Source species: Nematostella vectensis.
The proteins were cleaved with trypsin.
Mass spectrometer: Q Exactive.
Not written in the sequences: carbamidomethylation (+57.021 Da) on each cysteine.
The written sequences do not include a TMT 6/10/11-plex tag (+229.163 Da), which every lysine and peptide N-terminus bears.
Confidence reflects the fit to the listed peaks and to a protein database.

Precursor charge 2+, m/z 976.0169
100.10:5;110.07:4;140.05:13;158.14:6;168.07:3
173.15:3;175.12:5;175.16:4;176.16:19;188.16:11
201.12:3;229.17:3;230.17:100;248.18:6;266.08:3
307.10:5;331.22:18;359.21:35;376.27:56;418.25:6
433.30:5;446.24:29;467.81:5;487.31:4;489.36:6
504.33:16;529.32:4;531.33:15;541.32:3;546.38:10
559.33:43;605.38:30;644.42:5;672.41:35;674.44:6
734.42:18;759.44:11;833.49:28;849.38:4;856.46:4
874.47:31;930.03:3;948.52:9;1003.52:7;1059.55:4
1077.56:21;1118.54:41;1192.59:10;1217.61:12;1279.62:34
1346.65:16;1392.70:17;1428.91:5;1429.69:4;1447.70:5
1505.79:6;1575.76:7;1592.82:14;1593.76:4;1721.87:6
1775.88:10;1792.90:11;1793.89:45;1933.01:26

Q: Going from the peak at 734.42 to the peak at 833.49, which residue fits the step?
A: Delta = 99.07; match: valine (V) (residue mass 99.07).

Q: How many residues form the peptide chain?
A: 13 residues in total.

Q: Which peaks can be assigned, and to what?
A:
201.12 internal SL
230.17 tag ion
331.22 a1
359.21 b1
376.27 y1
418.25 a2
446.24 b2
487.31 y2-NH3
504.33 y2
531.33 a3
541.32 b3-H2O
559.33 b3
605.38 y3
644.42 a4
672.41 b4
734.42 y4
759.44 b5
833.49 y5
856.46 b6-H2O
874.47 b6
948.52 y6
1003.52 b7
1059.55 y7-H2O
1077.56 y7
1118.54 b8
1192.59 y8
1217.61 b9
1279.62 y9
1346.65 b10
1392.70 y10
1429.69 b11-H2O
1447.70 b11
1505.79 y11
1575.76 b12
1592.82 y12

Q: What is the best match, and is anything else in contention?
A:
  ESLLSDEDVETQK (prob. 0.99)